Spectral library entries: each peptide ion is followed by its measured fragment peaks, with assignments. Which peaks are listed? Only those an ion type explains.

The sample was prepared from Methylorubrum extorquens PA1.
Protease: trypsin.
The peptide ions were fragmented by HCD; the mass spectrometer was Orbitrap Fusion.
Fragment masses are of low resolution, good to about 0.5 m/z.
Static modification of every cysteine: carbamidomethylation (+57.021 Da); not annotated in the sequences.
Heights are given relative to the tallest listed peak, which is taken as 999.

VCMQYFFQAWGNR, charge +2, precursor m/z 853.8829
120.3 174 imm F
232.2 187 a2
242.1 183 b2-H2O
260.0 999 b2
346.0 618 y3
731.4 214 y6
878.4 591 y7
879.3 284 y7 M+1
1025.6 585 y8
1316.7 312 y10
Probability: 99%

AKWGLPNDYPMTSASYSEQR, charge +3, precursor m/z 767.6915
136.2 857 imm Y
200.1 387 b2
519.4 873 y4
528.4 410 a5
539.4 439 b5-NH3
556.3 749 b5
629.2 728 y11^2+
682.4 589 y5
840.5 485 y7
873.5 450 y15^2+
882.6 694 b8
927.6 672 y8
1028.6 999 y9
1029.7 750 y9 M+1
1045.8 401 b9
1256.8 595 y11
1257.7 404 y11 M+1
Probability: 99%